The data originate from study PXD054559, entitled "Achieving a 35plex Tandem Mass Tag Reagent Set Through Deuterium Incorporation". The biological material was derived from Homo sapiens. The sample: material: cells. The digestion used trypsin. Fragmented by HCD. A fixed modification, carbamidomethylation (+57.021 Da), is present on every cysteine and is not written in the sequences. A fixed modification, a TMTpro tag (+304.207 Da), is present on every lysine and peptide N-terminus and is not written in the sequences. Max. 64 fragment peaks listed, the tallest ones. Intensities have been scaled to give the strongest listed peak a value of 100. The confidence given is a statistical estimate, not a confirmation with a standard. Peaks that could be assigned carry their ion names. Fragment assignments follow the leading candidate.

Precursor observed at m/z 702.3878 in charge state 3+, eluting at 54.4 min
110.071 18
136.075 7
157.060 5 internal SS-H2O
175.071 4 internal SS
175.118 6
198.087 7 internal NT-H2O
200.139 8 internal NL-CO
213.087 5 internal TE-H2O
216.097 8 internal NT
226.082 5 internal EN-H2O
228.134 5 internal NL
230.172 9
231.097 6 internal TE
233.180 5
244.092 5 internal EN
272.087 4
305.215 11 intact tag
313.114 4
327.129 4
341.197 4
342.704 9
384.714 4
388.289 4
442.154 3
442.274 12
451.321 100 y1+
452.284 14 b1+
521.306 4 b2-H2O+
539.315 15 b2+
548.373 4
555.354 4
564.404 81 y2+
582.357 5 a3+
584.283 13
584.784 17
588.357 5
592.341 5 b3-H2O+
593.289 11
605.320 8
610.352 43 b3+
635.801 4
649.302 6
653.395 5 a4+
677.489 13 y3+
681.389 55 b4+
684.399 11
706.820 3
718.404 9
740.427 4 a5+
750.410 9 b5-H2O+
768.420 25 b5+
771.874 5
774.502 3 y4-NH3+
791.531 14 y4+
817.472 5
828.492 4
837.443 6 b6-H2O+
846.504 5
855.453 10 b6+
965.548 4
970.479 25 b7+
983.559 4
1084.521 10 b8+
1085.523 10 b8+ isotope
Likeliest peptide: FSAASSDNTENLIK
Assignment confidence: highly likely
Mods: only the fixed ones
Molecular formula: C79[13C]14H151N19[15N]4O31
Calculated monoisotopic mass: 2104.1297 Da
Mass error: +5.6 ppm
Matched intensity: 71%
Bond coverage: 12 of 13
From protein: Phosphatidylinositol 3-kinase regulatory subunit alpha (PIK3R1, P27986)
Location: 275-288